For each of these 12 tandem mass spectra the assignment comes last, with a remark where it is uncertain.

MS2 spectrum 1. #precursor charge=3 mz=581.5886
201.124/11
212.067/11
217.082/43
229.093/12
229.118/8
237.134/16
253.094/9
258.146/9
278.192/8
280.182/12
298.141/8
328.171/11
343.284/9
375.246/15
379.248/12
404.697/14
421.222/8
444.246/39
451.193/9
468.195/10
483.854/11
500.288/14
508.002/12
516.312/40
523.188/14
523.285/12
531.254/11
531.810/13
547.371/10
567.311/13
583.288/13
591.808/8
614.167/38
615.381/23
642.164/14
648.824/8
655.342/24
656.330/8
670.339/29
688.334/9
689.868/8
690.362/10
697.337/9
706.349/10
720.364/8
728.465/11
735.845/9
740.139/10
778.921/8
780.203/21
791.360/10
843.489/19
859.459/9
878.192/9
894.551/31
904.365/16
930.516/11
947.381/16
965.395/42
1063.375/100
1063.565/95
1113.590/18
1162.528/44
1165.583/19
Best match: SENNSS(ph)NSDIVHVEK(+4)
Estimated probability: 55%
Next best: SENNS(ph)SNSDIVHVEK(+4) (confidence 30%); SENNSSNS(ph)DIVHVEK(+4) (confidence 10%)
Too few site-determining ions to place the modification firmly.
Labelled peaks (best match): 217.082 b2 | 280.182 y2 | 379.248 y3 | 516.312 y4 | 615.381 y5 | 728.465 y6 | 843.489 y7 | 930.516 y8 | 1113.590 y10-H3PO4

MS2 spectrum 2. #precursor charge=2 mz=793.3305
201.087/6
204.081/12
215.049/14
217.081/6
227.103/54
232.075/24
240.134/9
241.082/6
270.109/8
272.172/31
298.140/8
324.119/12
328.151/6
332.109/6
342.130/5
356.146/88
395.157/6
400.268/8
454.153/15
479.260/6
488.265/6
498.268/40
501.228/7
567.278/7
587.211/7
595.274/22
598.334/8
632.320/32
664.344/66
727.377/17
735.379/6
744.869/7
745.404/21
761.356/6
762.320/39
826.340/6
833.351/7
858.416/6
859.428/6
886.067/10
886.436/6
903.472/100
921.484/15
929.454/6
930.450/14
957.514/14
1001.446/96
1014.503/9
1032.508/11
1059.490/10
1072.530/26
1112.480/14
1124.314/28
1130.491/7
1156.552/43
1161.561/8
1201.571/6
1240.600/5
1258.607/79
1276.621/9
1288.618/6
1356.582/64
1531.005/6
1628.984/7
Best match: EAS(ph)EDASALGSSSYK(+4)
Estimated probability: 70%
Labelled peaks: 201.087 b2 | 270.109 b3-H3PO4 | 488.265 y4 | 632.320 y6 | 745.404 y7 | 903.472 y9

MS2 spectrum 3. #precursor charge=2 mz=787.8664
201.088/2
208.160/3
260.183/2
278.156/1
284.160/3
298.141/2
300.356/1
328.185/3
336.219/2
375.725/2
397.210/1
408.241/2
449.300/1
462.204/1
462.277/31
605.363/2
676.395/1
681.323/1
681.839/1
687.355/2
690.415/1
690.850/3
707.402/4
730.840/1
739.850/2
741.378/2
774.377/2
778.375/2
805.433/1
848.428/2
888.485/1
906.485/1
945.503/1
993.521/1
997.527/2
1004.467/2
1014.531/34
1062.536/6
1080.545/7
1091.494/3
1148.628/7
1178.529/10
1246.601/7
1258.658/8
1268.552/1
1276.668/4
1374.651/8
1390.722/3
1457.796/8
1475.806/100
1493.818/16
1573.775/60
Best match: AEPVSSTEASS(ph)LGQK(+4)
Estimated probability: 50%
Next best: AEPVSSTEAS(ph)SLGQK(+4) (confidence 40%)
Too few site-determining ions to place the modification firmly.
Labelled peaks (best match): 201.088 b2 | 298.141 b3 | 336.219 y3 | 397.210 b4 | 449.300 y4 | 605.363 y6-H3PO4 | 676.395 y7-H3PO4 | 774.377 y7 | 805.433 y8-H3PO4 | 906.485 y9-H3PO4 | 993.521 y10-H3PO4 | 1004.467 y9 | 1080.545 y11-H3PO4 | 1091.494 y10 | 1178.529 y11 | 1276.668 y13-H3PO4 | 1374.651 y13

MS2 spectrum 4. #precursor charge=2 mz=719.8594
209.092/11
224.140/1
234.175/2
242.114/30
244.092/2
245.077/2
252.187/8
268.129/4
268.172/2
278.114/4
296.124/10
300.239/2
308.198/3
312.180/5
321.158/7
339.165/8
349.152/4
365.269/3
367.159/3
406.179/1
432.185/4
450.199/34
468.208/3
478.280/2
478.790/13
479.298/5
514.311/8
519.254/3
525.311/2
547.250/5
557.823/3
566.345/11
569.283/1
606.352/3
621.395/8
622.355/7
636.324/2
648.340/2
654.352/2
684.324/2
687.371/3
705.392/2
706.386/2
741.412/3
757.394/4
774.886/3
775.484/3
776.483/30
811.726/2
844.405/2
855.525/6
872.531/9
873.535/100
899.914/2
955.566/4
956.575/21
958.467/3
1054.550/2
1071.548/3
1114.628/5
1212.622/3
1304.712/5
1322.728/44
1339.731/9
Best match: EPSAT(ph)PPISNLTK(+4)
Estimated probability: 99%
Labelled peaks: 209.092 b2-H2O | 234.175 y2-H2O | 252.187 y2 | 296.124 b3-H2O | 308.198 int. PPI | 365.269 y3 | 367.159 b4-H2O | 468.208 b5-H3PO4 | 478.790 y9-H3PO4++ | 514.311 y10-H3PO4++ | 557.823 y11-H3PO4++ | 566.345 y5 | 606.352 y12-H3PO4++ | 622.355 int. PPISNL | 776.483 y7 | 855.525 y8-H2O | 873.535 y8 | 956.575 y9-H3PO4 | 1054.550 y9 | 1212.622 y11

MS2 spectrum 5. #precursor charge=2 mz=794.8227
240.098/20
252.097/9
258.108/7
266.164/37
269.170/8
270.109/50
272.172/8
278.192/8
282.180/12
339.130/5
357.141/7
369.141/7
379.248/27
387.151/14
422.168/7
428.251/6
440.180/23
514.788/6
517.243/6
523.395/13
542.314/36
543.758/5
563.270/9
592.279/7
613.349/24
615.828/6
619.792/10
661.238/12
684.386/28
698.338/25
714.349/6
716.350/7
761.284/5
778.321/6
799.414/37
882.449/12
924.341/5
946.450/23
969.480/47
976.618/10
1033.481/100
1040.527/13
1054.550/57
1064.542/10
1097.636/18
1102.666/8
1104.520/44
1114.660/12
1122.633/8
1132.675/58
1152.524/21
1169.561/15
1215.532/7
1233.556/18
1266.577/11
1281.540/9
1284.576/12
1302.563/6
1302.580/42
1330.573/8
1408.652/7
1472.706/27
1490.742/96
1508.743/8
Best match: TSS(ph)EASM(ox)DAAYLDK(+4)
Estimated probability: 60%
Next best: TS(ph)SEASM(ox)DAAYLDK(+4) (confidence 25%); T(ph)SSEASM(ox)DAAYLDK(+4) (confidence 15%)
Too few site-determining ions to place the modification firmly.
Labelled peaks (best match): 258.108 b3-H3PO4 | 266.164 y2 | 379.248 y3 | 387.151 b4-H3PO4 | 517.243 y9++ | 542.314 y4 | 543.758 y10-H2O++ | 613.349 y5 | 684.386 y6 | 799.414 y7 | 882.449 y8-CH4SO | 946.450 y8 | 969.480 y9-CH4SO | 1033.481 y9 | 1104.520 y10 | 1169.561 y11-CH4SO | 1233.556 y11 | 1302.580 y12-H3PO4

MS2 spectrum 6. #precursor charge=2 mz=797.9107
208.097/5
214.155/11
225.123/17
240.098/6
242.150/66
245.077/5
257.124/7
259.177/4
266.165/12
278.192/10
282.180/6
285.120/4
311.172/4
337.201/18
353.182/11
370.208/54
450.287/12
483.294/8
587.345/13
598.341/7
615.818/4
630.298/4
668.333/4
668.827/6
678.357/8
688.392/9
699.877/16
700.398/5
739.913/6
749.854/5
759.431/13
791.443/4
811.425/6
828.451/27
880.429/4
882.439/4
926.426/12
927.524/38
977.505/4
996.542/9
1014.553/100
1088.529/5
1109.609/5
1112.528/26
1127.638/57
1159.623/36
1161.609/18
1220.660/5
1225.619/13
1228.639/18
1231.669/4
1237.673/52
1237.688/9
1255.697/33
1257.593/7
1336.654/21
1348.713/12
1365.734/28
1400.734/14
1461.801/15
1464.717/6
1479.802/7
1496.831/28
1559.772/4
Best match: LQQLSVS(ph)ATHLADK(+4)
Estimated probability: 99%
Labelled peaks: 214.155 a2 | 225.123 b2-NH3 | 242.150 b2 | 257.124 int. QQ | 266.165 y2 | 337.201 y3 | 353.182 b3-NH3 | 370.208 b3 | 450.287 y4 | 483.294 b4 | 587.345 y5 | 668.333 y12-H2O++ | 668.827 y12-NH3++ | 688.392 y6 | 759.431 y7 | 828.451 y8-H3PO4 | 926.426 y8 | 927.524 y9-H3PO4 | 1014.553 y10-H3PO4 | 1112.528 y10 | 1127.638 y11-H3PO4 | 1225.619 y11 | 1231.669 b12-H3PO4 | 1255.697 y12-H3PO4 | 1336.654 y12-NH3

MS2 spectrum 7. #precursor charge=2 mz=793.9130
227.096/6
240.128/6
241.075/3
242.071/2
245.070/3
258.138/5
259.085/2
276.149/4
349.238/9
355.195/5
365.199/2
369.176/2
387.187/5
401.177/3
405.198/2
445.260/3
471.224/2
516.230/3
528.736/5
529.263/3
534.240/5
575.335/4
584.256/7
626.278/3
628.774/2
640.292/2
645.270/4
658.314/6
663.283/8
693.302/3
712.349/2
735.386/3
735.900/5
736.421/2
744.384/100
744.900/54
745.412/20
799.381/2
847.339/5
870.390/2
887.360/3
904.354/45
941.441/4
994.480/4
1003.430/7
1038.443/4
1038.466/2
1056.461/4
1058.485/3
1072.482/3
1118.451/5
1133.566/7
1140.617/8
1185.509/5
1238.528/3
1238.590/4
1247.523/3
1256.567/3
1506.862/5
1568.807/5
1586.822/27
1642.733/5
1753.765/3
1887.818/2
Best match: R(+6)NSVT(ph)PLASPEPTK(+4)
Estimated probability: 35%
Next best: R(+6)NS(ph)VTPLASPEPTK(+4) (confidence 15%)
Too few site-determining ions to place the modification firmly.
Labelled peaks (best match): 349.238 y3 | 445.260 b4-H2O | 575.335 y5 | 626.278 b5-H2O | 994.480 b9-H2O | 1140.617 b11-H3PO4 | 1238.590 b11 | 1586.822 precursor

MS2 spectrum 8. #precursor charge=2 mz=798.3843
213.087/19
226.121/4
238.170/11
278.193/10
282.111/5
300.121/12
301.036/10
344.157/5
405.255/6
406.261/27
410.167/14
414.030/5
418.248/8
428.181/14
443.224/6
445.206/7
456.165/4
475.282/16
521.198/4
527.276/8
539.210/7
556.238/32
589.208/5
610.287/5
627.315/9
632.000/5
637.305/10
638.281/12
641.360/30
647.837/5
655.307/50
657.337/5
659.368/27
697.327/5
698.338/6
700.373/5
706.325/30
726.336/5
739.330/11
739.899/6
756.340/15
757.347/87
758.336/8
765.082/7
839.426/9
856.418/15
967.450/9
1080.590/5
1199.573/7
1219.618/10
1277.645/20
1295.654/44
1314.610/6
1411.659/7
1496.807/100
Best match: ALPDSQQVPSS(ph)PASK(+4)
Estimated probability: 95%
Labelled peaks: 238.170 y2 | 282.111 int. PDS-H2O | 300.121 int. PDS | 344.157 int. SQQ | 406.261 y4 | 428.181 int. PDSQ | 443.224 int. SQQV | 475.282 y5-H3PO4 | 556.238 y5-NH3 | 655.307 int. PDSQQV | 657.337 y13-H3PO4++ | 659.368 y7-H3PO4 | 697.327 y13-H2O++ | 706.325 y13++ | 739.330 y7-H2O | 757.347 y7 | 839.426 b8 | 856.418 y8 | 967.450 y9-NH3 | 1199.573 y11 | 1314.610 y12 | 1411.659 y13

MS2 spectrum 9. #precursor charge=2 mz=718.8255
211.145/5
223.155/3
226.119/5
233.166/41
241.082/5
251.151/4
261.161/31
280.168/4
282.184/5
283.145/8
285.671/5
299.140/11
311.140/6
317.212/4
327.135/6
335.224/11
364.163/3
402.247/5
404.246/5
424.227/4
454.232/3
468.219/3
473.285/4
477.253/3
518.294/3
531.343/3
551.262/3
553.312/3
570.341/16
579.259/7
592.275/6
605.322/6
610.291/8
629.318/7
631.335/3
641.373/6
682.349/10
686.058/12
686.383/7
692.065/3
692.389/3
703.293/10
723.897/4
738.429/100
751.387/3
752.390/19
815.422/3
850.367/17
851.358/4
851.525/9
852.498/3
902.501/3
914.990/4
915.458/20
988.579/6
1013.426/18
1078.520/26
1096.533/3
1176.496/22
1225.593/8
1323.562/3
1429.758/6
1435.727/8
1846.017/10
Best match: IFYYFSNS(ph)PSK(+4)
Estimated probability: 95%
Labelled peaks: 233.166 a2 | 261.161 b2 | 283.145 int. FY-CO | 299.140 int. YY-CO | 311.140 int. FY | 317.212 y3-H2O | 327.135 int. YY | 335.224 y3 | 404.246 y4-H3PO4 | 424.227 b3 | 518.294 y5-H3PO4 | 605.322 y6-H3PO4 | 703.293 y6 | 752.390 y7-H3PO4 | 850.367 y7 | 915.458 y8-H3PO4 | 1013.426 y8 | 1078.520 y9-H3PO4 | 1176.496 y9 | 1225.593 y10-H3PO4 | 1323.562 y10

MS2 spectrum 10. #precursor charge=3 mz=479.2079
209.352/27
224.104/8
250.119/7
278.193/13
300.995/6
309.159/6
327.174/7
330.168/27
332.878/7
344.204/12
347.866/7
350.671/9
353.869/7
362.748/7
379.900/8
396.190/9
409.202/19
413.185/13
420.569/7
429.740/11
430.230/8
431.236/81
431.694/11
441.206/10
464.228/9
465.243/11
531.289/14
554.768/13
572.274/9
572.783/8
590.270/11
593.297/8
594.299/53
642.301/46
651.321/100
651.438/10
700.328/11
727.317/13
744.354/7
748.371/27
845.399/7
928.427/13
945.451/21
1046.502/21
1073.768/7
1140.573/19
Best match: GHPTQS(ph)PGYSYR(+6)
Estimated probability: 98%
Labelled peaks: 327.174 y2-NH3 | 344.204 y2 | 409.202 y7-H3PO4++ | 431.236 y3 | 464.228 int. HPTQ | 590.270 b6-H3PO4 | 594.299 y4 | 651.321 y5 | 748.371 y6 | 945.451 y8-H3PO4 | 1046.502 y9-H3PO4

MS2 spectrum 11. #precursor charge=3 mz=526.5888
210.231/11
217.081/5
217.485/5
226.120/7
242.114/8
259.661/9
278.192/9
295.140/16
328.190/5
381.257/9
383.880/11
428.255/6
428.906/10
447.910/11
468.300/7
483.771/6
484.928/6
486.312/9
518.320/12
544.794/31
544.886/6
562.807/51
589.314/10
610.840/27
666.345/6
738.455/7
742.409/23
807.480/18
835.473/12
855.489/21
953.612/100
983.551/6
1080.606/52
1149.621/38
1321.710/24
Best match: SATAS(ph)PQLSHHSLR(+6)
Estimated probability: 95%
Labelled peaks: 226.120 int. PQ | 242.114 b3-H2O | 259.661 y4++ | 328.190 y5++ | 381.257 y3 | 428.255 y7++ | 483.771 y8-NH3++ | 518.320 y4 | 610.840 y11-H3PO4++ | 742.409 y6 | 855.489 y7 | 983.551 y8 | 1080.606 y9 | 1149.621 y10-H3PO4 | 1321.710 y12-H3PO4

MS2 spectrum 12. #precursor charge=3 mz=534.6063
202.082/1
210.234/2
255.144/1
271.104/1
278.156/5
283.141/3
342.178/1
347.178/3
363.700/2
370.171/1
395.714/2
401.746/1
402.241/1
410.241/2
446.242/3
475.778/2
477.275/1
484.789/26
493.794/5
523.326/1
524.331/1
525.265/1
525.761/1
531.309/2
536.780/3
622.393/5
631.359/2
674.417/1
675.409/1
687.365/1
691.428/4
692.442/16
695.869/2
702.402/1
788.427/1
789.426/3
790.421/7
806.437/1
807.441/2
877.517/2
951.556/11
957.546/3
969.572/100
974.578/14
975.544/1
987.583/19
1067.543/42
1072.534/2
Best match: LGASNSPGQPNS(ph)VK(+4)R(+6)
Estimated probability: 90%
Labelled peaks: 395.714 y6++ | 531.309 y10-H3PO4++ | 536.780 y9++ | 692.442 y6-H3PO4 | 695.869 y14-H3PO4++ | 790.421 y6 | 877.517 y8-H3PO4 | 974.578 y9-H3PO4 | 1072.534 y9

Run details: The sample was prepared from Homo sapiens. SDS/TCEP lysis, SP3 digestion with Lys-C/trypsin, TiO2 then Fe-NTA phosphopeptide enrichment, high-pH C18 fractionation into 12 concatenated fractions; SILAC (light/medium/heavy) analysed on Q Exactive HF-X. The protease used was trypsin. Measurements were performed with Q Exactive HF-X as the instrument. Fragment peaks have been charge-reduced to 1+ wherever their charge could be determined.